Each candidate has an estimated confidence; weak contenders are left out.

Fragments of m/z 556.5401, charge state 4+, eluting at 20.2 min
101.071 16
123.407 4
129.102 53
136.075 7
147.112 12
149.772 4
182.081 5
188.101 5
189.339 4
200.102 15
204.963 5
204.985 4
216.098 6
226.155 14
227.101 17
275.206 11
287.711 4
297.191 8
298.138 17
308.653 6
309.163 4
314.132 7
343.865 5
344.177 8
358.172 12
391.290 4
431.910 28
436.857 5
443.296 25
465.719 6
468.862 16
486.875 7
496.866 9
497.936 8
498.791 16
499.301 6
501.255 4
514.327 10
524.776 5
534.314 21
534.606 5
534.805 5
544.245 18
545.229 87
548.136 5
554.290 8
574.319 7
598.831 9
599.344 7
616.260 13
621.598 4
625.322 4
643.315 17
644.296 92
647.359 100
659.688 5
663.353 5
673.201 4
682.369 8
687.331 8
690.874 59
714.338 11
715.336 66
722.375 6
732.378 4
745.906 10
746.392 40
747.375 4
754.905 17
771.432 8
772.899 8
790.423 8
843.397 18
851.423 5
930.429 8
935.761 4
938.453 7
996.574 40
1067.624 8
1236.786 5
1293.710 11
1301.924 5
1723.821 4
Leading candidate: GRN[Deamidated]TDVAQSPEAPKQEAPAKK
Probability: 0.99
Close rivals: none in contention
Modifications: deamidation on N3 | Share of listed intensity explained: 75% | Neutral mass: 2222.131 Da | Order not shown by the fragments: G1-D5, P13-K14, Q15-E16, P18-A19
Explained peaks:
mz,ion
147.112,y1
275.206,y2
443.296,y4
514.327,y5
771.432,y7
996.574,y9
498.791,y9++
1067.624,y10
534.314,y10++
598.831,y11++
1293.710,y12
647.359,y12++
431.910,y12+++
690.874,y13++
754.905,y14++
790.423,y15++
545.229,b5
644.296,b6
715.336,b7
358.172,b7++
843.397,b8
930.429,b9
465.719,b9++
129.102,y1-H2O
682.369,y13-NH3++
745.906,y14-H2O++
746.392,y14-NH3++
188.101,internal QS-CO
200.102,internal AQ
216.098,internal QS
226.155,internal PK
227.101,internal PE
297.191,internal APK
298.138,internal PEA
314.132,internal SPE
554.290,internal PKQEA
101.071,Imm-Q

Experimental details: The sample derives from Homo sapiens. These are HCD spectra.